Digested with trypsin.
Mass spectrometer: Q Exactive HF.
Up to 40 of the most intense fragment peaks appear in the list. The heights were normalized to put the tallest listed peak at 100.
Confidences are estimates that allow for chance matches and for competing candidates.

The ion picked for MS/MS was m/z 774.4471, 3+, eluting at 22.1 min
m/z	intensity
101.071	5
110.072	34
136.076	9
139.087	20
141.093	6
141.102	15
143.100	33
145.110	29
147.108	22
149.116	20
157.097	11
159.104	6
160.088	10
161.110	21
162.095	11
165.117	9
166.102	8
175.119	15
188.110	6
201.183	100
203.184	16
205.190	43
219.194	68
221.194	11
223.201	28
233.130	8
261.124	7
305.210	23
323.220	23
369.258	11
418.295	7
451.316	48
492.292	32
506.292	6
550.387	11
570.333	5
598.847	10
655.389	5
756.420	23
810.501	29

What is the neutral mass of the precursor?
Neutral mass = 3 × (m/z − 1.00728) = 2320.319 Da.

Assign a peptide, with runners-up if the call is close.
1) (+304.21)-K(+304.21)MDVGGLSDPYVK(+304.21) (very strong, 99%)

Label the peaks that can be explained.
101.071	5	unassigned
110.072	34	unassigned
136.076	9	imm Y
139.087	20	unassigned
141.093	6	unassigned
141.102	15	unassigned
143.100	33	unassigned
145.110	29	unassigned
147.108	22	unassigned
149.116	20	unassigned
157.097	11	unassigned
159.104	6	unassigned
160.088	10	unassigned
161.110	21	unassigned
162.095	11	unassigned
165.117	9	unassigned
166.102	8	unassigned
175.119	15	unassigned
188.110	6	unassigned
201.183	100	unassigned
203.184	16	unassigned
205.190	43	unassigned
219.194	68	unassigned
221.194	11	unassigned
223.201	28	unassigned
233.130	8	unassigned
261.124	7	unassigned
305.210	23	whole tag
323.220	23	unassigned
369.258	11	b1++
418.295	7	unassigned
451.316	48	y1+
492.292	32	b3++
506.292	6	unassigned
550.387	11	y2+
570.333	5	b5++
598.847	10	b6++
655.389	5	b7++
756.420	23	b9++
810.501	29	y4+

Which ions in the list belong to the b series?
b1, b3, b5, b6, b7 and b9.